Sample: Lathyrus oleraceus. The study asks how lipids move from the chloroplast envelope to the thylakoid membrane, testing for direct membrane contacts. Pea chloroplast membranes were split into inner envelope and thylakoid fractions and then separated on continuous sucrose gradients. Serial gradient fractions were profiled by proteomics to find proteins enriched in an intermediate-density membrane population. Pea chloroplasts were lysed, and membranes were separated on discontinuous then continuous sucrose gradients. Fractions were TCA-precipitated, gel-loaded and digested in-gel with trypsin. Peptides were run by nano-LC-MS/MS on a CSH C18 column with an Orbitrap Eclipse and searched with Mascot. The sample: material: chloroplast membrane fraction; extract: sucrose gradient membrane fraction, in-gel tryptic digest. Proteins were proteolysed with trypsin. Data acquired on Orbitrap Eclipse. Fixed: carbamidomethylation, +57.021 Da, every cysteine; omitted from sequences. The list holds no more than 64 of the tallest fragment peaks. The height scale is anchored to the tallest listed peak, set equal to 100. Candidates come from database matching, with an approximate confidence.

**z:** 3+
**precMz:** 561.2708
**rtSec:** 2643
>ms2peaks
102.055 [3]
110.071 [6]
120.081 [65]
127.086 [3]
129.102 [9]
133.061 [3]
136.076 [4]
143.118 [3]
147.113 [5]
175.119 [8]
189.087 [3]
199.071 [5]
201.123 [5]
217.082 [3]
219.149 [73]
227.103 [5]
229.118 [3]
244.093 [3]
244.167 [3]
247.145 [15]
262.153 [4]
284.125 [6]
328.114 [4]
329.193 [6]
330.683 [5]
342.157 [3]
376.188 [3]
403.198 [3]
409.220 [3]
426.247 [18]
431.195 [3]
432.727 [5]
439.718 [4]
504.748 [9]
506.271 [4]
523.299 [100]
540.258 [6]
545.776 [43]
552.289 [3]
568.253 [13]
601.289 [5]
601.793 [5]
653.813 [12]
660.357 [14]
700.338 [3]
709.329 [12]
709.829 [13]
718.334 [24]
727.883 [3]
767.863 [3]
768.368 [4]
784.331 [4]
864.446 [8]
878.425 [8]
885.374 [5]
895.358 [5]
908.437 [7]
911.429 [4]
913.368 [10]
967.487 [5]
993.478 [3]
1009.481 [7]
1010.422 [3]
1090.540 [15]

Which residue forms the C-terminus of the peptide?
It is arginine (R).

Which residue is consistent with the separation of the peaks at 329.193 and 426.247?
The gap equals 97.054 and corresponds to proline (P), which has a residue mass of 97.053.

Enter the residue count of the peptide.
Length: 15 residues.

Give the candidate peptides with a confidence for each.
FVESEPEGFHPPPGR 99%

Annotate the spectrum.
175.119 is y1, 329.193 is y3, 426.247 is y4, 523.299 is y5, 262.153 is y5(2+), 660.357 is y6, 330.683 is y6(2+), 864.446 is y8, 432.727 is y8(2+), 1090.540 is y10, 545.776 is y10(2+), 653.813 is y12(2+), 718.334 is y13(2+), 767.863 is y14(2+), 247.145 is b2, 376.188 is b3, 409.220 is y4-NH3, 506.271 is y5-NH3, 601.289 is y11-H2O(2+), 709.329 is y13-H2O(2+), 219.149 is a2, 189.087 is int. ES-CO, 199.071 is int. ES-H2O, 201.123 is int. VE-CO, 217.082 is int. ES, 227.103 is int. EP, 229.118 is int. VE, 284.125 is int. PEG, 342.157 is int. GFH, 431.195 is int. PEGF, 568.253 is int. PEGFH, 102.055 is imm(E), 110.071 is imm(H), 120.081 is imm(F), 601.793 is y11-H2O(2+)+i, 709.829 is y13-H2O(2+)+i, 768.368 is y14(2+)+i

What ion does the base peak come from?
Ion: y5. m/z: 523.299. Corresponds to the last 5 residues (PPPGR), charge 1+.